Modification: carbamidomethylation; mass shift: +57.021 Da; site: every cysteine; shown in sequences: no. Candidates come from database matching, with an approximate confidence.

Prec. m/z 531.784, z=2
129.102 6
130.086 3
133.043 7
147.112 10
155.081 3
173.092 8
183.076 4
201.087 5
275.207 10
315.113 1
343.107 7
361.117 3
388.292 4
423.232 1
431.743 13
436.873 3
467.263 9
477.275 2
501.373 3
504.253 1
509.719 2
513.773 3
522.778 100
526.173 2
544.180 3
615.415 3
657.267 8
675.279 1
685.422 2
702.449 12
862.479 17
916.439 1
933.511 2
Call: EACSNLLKK
Assignment confidence: 99%
Formula: C44H79N13O15S
Monoisotopic mass: 1061.5539 Da
Intensity explained: 93%
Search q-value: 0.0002
Protein's organism: Schizosaccharomyces pombe
Order taken from the database: none
Assignments: 129.102 y1-H2O; 130.086 y1-NH3; 133.043 C(cam) immonium; 147.112 y1; 173.092 a2; 183.076 b2-H2O; 201.087 b2; 275.207 y2; 343.107 b3-H2O; 361.117 b3; 388.292 y3; 423.232 y7-NH3 2+; 431.743 y7 2+; 467.263 y8 2+; 501.373 y4; 522.778 parent-H2O 2+; 544.180 b5-H2O; 615.415 y5; 657.267 b6-H2O; 675.279 b6; 685.422 y6-NH3; 702.449 y6; 862.479 y7; 933.511 y8

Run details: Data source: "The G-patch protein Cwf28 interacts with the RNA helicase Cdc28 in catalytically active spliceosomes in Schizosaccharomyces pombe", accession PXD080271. Sample: Schizosaccharomyces pombe. The sample: strain: h- cwf28-TAP::KanMX4; genotype: Cwf28 C-terminally TAP-tagged; material: tandem affinity purification eluate from cells; treatment: bait: Cwf28-TAP; medium: YE + 5S, 32 °C; extract: tandem affinity purification, tryptic digest. Protease for the digest: trypsin. Spectra from LTQ Orbitrap Elite, fragmentation method HCD.